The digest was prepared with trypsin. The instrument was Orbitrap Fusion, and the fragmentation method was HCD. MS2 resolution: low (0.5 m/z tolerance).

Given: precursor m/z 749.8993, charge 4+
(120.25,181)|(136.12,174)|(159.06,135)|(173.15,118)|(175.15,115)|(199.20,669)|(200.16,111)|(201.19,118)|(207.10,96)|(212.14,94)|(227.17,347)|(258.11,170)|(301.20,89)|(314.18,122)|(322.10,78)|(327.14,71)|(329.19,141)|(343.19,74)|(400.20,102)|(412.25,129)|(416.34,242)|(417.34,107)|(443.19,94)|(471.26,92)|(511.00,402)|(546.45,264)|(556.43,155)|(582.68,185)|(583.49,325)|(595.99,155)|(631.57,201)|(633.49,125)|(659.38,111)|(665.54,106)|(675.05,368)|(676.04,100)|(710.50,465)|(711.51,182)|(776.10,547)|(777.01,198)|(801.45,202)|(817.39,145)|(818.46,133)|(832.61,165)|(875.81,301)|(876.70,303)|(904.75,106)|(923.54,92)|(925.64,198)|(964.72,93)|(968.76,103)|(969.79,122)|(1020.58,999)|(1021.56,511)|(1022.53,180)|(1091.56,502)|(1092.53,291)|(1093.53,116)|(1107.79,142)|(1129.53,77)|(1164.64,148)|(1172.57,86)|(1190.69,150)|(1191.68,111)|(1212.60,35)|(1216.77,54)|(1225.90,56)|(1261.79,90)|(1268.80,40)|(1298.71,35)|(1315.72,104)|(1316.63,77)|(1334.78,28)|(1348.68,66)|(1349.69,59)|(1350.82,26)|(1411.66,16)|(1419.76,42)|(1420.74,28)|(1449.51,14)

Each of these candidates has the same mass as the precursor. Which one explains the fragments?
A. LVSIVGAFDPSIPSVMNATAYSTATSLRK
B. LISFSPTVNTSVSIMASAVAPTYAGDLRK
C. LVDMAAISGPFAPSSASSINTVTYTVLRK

Selected: B, LISFSPTVNTSVSIMASAVAPTYAGDLRK. Totals of matched b and y ions: 6 for A, 24 for B and 7 for C.

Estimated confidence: 0.99
Peak assignments: immonium F at 120.25, immonium Y at 136.12, a2 at 199.20, b2 at 227.17, b3 at 314.18, y3 at 416.34, b4-H2O at 443.19, y9^2+ at 511.00, y10^2+ at 546.45, y11^2+ at 595.99, y12^2+ at 631.57, y6 at 659.38, y13^2+ at 675.05, y14^2+ at 710.50, y15^2+ at 776.10, y24^3+ or a8 at 817.39, y16^2+ at 832.61, y17^2+ at 875.81, y8 at 923.54, y18^2+ at 925.64, y9 at 1020.58, y9 M+1 at 1021.56, y10 at 1091.56, y10 M+1 at 1092.53, b11-H2O at 1129.53, y11-H2O at 1172.57, y11 at 1190.69, y11 M+1 at 1191.68, y12 at 1261.79, y25^2+ at 1268.80, b13-H2O at 1315.72, y13 at 1348.68, y13 M+1 at 1349.69, y14 at 1419.76, y14 M+1 at 1420.74